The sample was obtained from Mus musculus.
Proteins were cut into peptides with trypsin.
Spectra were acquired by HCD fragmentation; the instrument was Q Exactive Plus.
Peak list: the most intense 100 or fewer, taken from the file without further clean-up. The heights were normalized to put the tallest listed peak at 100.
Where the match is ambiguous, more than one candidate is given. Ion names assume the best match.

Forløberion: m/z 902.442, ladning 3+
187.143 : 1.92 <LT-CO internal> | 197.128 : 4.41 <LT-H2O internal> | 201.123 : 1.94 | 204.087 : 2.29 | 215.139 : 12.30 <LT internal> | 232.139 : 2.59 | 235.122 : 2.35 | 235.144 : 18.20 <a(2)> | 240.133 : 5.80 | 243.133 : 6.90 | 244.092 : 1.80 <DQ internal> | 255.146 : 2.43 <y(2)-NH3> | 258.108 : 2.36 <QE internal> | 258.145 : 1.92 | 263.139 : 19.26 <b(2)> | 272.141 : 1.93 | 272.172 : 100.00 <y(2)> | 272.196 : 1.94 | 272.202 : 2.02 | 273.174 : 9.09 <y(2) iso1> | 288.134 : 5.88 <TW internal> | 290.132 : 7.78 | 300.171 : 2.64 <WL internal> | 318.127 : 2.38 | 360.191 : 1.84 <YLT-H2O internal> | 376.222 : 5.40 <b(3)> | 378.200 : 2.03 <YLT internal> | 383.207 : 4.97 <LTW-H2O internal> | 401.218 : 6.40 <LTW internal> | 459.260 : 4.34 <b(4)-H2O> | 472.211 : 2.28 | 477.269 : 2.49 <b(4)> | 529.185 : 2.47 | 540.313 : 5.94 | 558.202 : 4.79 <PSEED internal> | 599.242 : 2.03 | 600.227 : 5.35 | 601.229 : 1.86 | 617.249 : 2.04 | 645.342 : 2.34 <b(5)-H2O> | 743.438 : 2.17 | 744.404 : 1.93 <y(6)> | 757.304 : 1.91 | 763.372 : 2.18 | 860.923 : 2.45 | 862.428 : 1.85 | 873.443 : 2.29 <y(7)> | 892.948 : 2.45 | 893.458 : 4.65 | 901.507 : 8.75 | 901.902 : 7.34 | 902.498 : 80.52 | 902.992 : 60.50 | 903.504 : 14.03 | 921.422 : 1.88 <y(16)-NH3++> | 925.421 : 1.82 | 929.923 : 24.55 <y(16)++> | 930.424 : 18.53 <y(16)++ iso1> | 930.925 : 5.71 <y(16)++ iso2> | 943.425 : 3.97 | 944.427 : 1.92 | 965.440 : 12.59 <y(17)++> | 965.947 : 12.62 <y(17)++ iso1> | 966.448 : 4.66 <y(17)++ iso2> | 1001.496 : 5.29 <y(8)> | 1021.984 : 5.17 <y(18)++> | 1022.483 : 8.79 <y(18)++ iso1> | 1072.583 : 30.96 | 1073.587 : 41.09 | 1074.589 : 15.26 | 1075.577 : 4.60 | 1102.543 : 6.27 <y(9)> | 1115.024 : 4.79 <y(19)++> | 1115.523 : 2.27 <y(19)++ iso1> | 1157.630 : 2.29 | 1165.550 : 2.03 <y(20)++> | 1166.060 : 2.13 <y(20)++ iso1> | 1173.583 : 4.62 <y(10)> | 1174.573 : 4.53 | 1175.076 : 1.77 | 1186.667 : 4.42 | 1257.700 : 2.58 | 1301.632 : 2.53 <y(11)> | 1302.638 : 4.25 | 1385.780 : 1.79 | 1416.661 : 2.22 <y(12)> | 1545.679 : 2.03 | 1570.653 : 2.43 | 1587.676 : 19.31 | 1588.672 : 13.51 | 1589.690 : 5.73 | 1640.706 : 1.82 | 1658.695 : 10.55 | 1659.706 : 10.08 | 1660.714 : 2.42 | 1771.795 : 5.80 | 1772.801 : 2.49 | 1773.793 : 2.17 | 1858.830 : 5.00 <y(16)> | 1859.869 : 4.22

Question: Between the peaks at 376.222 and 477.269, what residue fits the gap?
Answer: Between the peaks lies a gap of 101.047, matching threonine (T), for which the residue mass is 101.048.

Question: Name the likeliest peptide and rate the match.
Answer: VYLTWLAPSEEDQATQETQKDPR [confident, 99%]

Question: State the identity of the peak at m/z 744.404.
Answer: m/z 744.404 = y(6); the last 6 residues (TQKDPR), charge 1+.

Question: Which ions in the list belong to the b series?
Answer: b2, b3 and b4.